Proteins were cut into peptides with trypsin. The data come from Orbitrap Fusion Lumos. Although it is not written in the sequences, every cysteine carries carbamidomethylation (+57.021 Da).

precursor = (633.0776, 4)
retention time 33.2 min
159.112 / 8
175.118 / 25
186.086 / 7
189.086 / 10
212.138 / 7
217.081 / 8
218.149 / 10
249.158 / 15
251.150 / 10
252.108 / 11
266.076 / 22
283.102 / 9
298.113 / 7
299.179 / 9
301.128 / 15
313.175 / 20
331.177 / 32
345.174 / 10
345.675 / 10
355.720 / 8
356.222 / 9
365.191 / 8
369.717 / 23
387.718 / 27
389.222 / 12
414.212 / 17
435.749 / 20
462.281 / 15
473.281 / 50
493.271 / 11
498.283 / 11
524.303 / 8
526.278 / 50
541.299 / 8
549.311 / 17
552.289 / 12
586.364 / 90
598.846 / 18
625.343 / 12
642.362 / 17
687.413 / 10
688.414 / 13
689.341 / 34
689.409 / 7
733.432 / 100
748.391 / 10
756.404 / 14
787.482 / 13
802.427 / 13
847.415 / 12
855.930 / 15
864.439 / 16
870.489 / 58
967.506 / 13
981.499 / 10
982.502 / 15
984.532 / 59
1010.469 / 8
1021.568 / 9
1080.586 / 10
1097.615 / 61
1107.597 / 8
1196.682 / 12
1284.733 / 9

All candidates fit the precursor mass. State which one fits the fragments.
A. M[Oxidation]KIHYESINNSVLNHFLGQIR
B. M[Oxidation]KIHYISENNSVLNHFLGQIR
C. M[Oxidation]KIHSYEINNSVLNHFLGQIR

Best fit: B
Matched b and y ions by option: 17 for A, 19 for B and 15 for C.

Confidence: 99%
Fragment matches: y_1 = 175.12, internal-GQ = 186.09, internal-SE-CO = 189.09, b_2-CH4SO = 212.14, internal-SE = 217.08, internal-IH = 251.15, internal-NH = 252.11, internal-HY = 301.13, b_5^2 = 345.17, internal-LNH = 365.19, b_3 = 389.22, internal-IHY = 414.21, y_7^2 = 435.75, b_4-CH4SO = 462.28, y_4 = 473.28, a_4 = 498.28, b_4 = 526.28, y_9^2 = 549.31, y_5 = 586.36, y_10^2 = 598.85, b_5-CH4SO = 625.34, y_11^2 = 642.36, b_5 = 689.34, y_6 = 733.43, y_13^2 = 756.40, b_6 = 802.43, y_15-NH3^2 = 855.93, y_15^2 = 864.44, y_7 = 870.49, y_8-NH3 = 967.51, y_8 = 984.53, y_9-NH3 = 1080.59, y_9 = 1097.62, y_10 = 1196.68